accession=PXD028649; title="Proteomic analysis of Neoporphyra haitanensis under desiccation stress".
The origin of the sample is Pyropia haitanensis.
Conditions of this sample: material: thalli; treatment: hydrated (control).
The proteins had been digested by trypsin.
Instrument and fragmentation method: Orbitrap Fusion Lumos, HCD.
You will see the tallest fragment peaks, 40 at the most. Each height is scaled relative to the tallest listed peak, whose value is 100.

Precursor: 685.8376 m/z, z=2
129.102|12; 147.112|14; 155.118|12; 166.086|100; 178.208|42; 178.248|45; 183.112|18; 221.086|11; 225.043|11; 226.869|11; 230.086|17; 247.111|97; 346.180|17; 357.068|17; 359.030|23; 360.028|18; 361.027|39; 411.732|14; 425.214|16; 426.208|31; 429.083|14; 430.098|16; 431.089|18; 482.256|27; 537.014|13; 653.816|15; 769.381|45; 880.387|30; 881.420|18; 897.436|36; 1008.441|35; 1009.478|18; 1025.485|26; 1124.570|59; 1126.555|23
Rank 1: VM[+15.9949]VQQSAESFTK [high, 99%]
Elemental formula: C58H95N15O21S; Calculated mass: 1369.6548 Da; Precursor mass error: +4.3 ppm; Matched intensity: 40%; Protein match: Uncharacterized protein (I4F81_002438, A0ACC3BPD0); Protein positions: 39-50; Neutral mass: 1369.661 Da
Peak labels: 147.112 y1, 482.256 y4, 769.381 y7, 897.436 y8, 1025.485 y9, 1124.570 y10, 247.111 b2, 346.180 b3, 129.102 y1-H2O, 880.387 y8-NH3, 183.112 b2-CH4SO